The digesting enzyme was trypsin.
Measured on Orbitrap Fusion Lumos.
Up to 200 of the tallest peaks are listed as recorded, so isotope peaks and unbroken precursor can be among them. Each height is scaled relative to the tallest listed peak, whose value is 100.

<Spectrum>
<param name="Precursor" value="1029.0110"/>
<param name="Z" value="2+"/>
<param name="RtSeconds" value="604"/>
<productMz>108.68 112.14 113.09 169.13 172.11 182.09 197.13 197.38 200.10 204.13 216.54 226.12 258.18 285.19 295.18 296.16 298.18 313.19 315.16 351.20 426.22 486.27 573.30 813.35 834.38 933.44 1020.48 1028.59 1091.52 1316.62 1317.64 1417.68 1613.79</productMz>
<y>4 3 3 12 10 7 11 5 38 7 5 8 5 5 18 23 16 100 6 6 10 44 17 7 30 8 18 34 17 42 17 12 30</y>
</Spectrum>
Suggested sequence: QALMPVTPQASVC(cam)TSPGQGK
How sure: firm
Modified residues: carbamidomethylation on C13
Precursor error: -0.3 ppm
Matched intensity: 88%
Bonds covered: 12 of 19
Neutral mass: 2056.007 Da
Peak identities:
204.13 y2+
486.27 y5+
573.30 y6+
834.38 y8+
933.44 y9+
1020.48 y10+
1091.52 y11+
1316.62 y13+
1417.68 y14+
1613.79 y16+
200.10 b2+
313.19 b3+
315.16 y3-NH3+
182.09 b2-H2O+
295.18 b3-H2O+
296.16 b3-NH3+
426.22 b4-H2O+
172.11 a2+
285.19 a3+
169.13 int(PV-CO)
197.13 int(PV)
226.12 int(PQ)
298.18 int(PVT)
1317.64 y13+ isotope